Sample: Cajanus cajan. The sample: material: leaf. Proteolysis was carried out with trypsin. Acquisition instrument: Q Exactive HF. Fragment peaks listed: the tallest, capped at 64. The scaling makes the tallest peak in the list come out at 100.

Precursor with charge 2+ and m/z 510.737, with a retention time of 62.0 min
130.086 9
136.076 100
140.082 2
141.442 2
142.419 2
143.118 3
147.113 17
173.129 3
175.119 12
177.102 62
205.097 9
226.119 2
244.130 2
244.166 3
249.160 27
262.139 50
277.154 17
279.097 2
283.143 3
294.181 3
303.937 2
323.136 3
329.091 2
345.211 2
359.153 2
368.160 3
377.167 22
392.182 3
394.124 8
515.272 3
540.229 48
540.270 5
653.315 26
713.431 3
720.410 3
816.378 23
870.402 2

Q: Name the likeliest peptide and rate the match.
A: GFYLYDDK (almost certain, 99%)

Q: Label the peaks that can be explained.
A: {"y1-NH3": 130.086, "Imm-Y": 136.076, "y1": 147.113, "a2": 177.102, "b2": 205.097, "y2-H2O": 244.130, "internal YL-CO": 249.160, "y2": 262.139, "internal YL": 277.154, "internal YD": 279.097, "y3-H2O": 359.153, "b3": 368.160, "y3": 377.167, "internal LYD": 392.182, "internal YDD": 394.124, "y4": 540.229, "y5": 653.315, "y6": 816.378}

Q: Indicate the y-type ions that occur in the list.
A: y1, y2, y3, y4, y5 and y6.

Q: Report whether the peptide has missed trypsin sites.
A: Zero missed sites.

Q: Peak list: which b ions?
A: b2 and b3.

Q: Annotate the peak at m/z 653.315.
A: m/z 653.315 is identified as y5, representing the last 5 residues (LYDDK), charge 1+.